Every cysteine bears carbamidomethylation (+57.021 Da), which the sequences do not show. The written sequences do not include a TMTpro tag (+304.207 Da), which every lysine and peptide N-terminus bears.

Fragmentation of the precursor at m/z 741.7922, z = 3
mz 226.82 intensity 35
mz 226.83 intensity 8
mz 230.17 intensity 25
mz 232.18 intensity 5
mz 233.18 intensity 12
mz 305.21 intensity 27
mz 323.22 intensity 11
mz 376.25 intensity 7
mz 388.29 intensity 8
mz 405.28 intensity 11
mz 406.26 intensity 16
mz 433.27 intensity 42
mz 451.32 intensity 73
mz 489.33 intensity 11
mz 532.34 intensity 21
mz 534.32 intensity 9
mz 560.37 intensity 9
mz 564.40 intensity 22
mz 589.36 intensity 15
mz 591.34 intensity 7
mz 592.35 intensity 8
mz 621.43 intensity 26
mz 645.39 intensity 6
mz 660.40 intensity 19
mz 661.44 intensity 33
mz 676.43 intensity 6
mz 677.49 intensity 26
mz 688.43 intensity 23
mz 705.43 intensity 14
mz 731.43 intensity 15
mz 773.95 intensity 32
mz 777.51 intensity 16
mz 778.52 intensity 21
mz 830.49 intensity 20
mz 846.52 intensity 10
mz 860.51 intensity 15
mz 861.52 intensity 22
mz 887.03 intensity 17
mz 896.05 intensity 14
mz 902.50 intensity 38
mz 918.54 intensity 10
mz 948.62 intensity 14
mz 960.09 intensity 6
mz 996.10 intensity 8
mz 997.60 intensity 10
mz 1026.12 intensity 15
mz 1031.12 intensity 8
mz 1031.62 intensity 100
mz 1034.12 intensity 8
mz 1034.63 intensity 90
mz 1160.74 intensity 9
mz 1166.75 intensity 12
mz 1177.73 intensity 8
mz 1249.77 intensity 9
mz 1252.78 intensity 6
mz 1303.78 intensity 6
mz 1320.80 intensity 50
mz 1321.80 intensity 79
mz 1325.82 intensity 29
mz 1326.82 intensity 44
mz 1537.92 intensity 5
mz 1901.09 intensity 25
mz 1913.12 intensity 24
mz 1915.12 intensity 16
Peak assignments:
451.32 y1
433.27 b1
902.50 b7
661.44 y6++
773.95 b10++
305.21 whole tag
677.49 y3
564.40 y2
532.34 b2
830.49 b11++
660.40 b4
887.03 b12++
731.43 b5
589.36 b3
896.05 y12++
405.28 a1
846.52 y11++
645.39 internal-PKD
Putative peptide: QVGAAGNPKDLIK (high, 99%)
Modified residues: only the fixed ones
Elemental formula: C81[13C]21H174N20[15N]6O27
Calculated monoisotopic mass: 2222.3568 Da
Explained intensity: 33%
Cleavages seen: 9 of 12
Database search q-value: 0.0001
Residues whose order the peaks leave open: G6-N7, P8-D10
Probable second peptide in the scan: TQGLGVGLK (2+), giving b2 534.32, b3 591.34, y3 621.43, y5 777.51, b6 860.51

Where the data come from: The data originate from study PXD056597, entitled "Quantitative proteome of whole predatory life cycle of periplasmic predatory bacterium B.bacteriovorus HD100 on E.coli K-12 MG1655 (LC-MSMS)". The origin of the sample is Bdellovibrio bacteriovorus HD100. Sample conditions: strain: HD100 and K-12 MG1655; material: cell pellet; genotype: wild type; medium: Ca/HEPES buffer. Digestion was done with trypsin. For these measurements the instrument was Orbitrap Fusion Lumos.